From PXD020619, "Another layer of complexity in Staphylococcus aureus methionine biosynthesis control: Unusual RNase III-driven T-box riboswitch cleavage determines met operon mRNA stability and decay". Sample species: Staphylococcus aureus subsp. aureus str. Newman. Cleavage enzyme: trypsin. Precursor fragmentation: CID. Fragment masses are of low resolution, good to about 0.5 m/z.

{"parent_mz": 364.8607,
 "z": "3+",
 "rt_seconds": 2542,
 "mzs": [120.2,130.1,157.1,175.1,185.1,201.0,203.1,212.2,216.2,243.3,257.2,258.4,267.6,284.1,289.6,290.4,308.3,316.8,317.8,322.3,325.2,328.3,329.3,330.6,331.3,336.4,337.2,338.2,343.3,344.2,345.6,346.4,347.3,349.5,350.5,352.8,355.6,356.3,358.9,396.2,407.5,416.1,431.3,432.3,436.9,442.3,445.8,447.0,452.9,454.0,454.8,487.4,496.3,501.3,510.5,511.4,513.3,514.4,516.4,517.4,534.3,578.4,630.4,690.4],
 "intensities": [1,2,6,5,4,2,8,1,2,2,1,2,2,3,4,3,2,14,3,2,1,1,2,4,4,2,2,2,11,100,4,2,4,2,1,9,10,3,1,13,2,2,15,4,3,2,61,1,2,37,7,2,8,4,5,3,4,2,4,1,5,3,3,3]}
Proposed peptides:
#1 ANLDR[+10.0083]NDVR[+10.0083], probability 0.55
Assignments:
185.1,y1
284.1,y2
396.2,b7-H2O 2+ or b4-H2O
496.3,y4-NH3
513.3,y4
514.4,y4 13C